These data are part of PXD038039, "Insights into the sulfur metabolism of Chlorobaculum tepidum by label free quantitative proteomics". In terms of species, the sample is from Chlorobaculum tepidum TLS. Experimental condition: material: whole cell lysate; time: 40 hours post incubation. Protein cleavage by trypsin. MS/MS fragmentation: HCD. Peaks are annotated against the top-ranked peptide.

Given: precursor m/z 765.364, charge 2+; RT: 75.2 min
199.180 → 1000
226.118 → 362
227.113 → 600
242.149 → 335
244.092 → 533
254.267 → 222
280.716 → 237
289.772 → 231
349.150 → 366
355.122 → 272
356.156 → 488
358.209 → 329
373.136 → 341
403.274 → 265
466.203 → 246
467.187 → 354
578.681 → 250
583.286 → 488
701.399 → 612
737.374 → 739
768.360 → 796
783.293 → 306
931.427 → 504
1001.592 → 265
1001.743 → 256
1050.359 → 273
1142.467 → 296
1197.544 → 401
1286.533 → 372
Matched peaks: a2 199.18, y2 227.11, internal LQ 242.15, internal QD 244.09, internal YGQ 349.15, internal QDE-H2O 355.12, y3 356.16, internal QDE 373.14, y4-H2O 466.20, y4-NH3 467.19, y5 583.29, y7 768.36, y8 931.43, y11-NH3 1286.53
Best hit: LLQDEYGQVQEAH - 90%
Mods: none; Chemical formula: C66H100N18O24; Explained intensity: 57%; Protein: Tryptophan synthase beta chain (trpB-1, Q8KF11); Protein positions: 294-306; Protein's organism: Chlorobaculum tepidum; Neutral mass: 1528.713 Da; Cleavage: one end was not made by the enzyme; Residues whose order the peaks leave open: L1-E5, G7-Q8, V9-Q10, A12-H13